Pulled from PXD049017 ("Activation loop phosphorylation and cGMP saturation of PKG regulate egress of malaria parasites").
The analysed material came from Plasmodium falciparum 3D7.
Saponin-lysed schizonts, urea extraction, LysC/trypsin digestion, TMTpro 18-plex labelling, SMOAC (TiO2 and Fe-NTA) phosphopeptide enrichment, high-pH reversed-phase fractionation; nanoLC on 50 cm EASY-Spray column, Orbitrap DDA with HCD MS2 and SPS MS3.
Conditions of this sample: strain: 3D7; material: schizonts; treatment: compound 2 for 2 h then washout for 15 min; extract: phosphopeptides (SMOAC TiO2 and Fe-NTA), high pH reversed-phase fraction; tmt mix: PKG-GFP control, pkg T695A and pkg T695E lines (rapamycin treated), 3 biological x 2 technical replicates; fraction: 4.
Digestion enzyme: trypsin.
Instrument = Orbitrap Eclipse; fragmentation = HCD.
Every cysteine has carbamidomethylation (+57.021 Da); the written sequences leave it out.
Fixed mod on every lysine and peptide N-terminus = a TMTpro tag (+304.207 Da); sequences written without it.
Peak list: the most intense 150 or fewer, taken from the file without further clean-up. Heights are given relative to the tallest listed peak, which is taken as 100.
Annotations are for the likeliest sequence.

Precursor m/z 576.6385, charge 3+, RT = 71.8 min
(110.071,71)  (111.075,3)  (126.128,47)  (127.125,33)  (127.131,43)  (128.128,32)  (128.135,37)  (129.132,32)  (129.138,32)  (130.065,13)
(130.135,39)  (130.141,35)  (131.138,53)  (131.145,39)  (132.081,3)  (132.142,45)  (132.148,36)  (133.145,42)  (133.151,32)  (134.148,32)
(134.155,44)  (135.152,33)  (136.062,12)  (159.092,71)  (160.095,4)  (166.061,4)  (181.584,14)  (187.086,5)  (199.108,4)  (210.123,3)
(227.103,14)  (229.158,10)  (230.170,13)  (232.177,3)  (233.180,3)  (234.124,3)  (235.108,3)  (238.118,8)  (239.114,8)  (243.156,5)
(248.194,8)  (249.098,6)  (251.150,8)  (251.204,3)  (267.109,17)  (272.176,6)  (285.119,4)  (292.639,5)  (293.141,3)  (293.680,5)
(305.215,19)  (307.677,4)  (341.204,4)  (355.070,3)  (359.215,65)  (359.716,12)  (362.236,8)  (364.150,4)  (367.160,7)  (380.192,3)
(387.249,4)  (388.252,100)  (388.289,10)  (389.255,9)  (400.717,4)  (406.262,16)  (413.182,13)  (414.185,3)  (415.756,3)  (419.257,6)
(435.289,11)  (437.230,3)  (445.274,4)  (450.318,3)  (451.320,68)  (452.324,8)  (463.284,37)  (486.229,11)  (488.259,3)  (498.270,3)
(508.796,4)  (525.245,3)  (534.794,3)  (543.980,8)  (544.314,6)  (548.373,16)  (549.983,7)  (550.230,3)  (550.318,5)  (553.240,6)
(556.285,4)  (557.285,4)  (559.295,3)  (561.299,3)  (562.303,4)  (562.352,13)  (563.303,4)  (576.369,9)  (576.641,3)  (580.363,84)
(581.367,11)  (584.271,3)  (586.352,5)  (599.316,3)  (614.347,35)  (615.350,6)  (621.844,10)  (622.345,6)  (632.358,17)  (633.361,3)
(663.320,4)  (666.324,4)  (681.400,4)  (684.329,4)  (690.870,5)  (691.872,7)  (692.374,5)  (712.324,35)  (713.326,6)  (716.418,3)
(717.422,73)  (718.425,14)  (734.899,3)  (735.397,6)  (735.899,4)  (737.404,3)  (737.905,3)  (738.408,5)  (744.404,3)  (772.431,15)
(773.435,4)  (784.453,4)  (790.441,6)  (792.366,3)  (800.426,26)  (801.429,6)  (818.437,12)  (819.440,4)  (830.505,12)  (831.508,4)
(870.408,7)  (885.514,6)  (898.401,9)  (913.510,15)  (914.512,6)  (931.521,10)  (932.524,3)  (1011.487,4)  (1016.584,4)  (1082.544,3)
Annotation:
  451.320 y1
  580.363 y2
  717.422 y3
  359.215 y3²⁺
  830.505 y4
  415.756 y4²⁺
  1016.584 y5
  508.796 y5²⁺
  621.844 y7²⁺
  486.229 b1
  712.324 b3
  898.401 b4
  1011.487 b5
  562.352 y2-H2O
  614.347 b3-H3PO4
  800.426 b4-H3PO4
  913.510 b5-H3PO4
  684.329 a3
  870.408 a4
  543.980 p-H3PO4³⁺
  576.641 p³⁺
  199.108 int(PE-CO)
  227.103 int(PE)
  239.114 int(HE-CO)
  249.098 int(HE-H2O)
  251.150 int(IH)
  267.109 int(HE)
  380.192 int(IHE)
  413.182 int(PEW)
  437.230 int(WIH)
  792.366 int(PEWIHE)
  110.071 imm. H
  159.092 imm. W
  305.215 cleaved tag
  126.128 reporter
  127.125 reporter
  127.131 reporter
  128.128 reporter
  128.135 reporter
  129.132 reporter
  129.138 reporter
  130.135 reporter
  130.141 reporter
  131.138 reporter
  131.145 reporter
  132.142 reporter
  132.148 reporter
  133.145 reporter
  133.151 reporter
  134.148 reporter
  134.155 reporter
  135.152 reporter
  111.075 imm. H isotope
  160.095 imm. W isotope
  359.716 y3²⁺ isotope
  414.185 int(PEW) isotope
  452.324 y1 isotope
  544.314 p-H3PO4³⁺ isotope
  581.367 y2 isotope
  615.350 b3-H3PO4 isotope
  622.345 y7²⁺ isotope
  713.326 b3 isotope
  718.425 y3 isotope
  801.429 b4-H3PO4 isotope
  831.508 y4 isotope
  914.512 b5-H3PO4 isotope
Candidate: T[+79.9663]PEWIHEK (confident)
Modifications: phosphorylation on T1
Theoretical neutral mass: 1726.8941 Da
Share of listed intensity explained: 71%
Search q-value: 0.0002
Neutral mass: 1726.894 Da